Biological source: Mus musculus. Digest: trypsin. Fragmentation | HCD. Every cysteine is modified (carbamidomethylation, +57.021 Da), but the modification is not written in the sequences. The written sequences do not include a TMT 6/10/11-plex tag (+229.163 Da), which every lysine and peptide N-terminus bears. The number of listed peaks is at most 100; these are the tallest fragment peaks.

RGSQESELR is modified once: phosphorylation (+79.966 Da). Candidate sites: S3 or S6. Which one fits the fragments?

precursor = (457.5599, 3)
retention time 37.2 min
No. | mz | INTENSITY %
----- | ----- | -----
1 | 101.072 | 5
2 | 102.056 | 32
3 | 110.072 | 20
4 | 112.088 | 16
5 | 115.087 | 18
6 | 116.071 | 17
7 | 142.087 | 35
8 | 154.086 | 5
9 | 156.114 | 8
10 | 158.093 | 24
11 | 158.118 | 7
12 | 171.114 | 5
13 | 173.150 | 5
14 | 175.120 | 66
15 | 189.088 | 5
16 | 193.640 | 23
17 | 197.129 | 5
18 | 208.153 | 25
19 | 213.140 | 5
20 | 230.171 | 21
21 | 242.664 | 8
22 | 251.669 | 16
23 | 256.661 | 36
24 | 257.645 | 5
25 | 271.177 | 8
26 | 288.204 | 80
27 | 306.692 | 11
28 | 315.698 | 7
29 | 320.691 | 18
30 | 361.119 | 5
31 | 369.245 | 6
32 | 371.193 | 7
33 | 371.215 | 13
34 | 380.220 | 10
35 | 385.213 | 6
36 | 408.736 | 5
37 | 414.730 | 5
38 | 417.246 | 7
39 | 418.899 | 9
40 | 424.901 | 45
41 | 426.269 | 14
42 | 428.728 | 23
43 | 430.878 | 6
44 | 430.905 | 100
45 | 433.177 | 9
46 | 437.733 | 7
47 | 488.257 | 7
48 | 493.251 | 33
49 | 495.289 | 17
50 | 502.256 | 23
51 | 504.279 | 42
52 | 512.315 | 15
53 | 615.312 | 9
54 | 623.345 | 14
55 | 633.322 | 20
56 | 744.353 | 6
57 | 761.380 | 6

RGS[Phospho]QESELR, modified at S3. Putting the modification on S3 matches y4 at 504.279, y5 at 633.322 and y6 at 761.380; putting it on S6 does not.

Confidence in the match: 99%
Peak annotations:
* 175.120 = y1
* 288.204 = y2
* 417.246 = y3
* 504.279 = y4
* 633.322 = y5
* 761.380 = y6
* 193.640 = b1^2
* 158.093 = y1-NH3
* 271.177 = y2-NH3
* 615.312 = y5-H2O
* 744.353 = y6-NH3
* 426.269 = b2-NH3
* 512.315 = b3-H3PO4
* 256.661 = b3-H3PO4^2
* 320.691 = b4-H3PO4^2
* 385.213 = b5-H3PO4^2
* 428.728 = b6-H3PO4^2
* 493.251 = b7-H3PO4^2
* 424.901 = p-H3PO4^3
* 101.072 = imm Q
* 102.056 = imm E
* 112.088 = imm R-NH3
* 230.171 = intact tag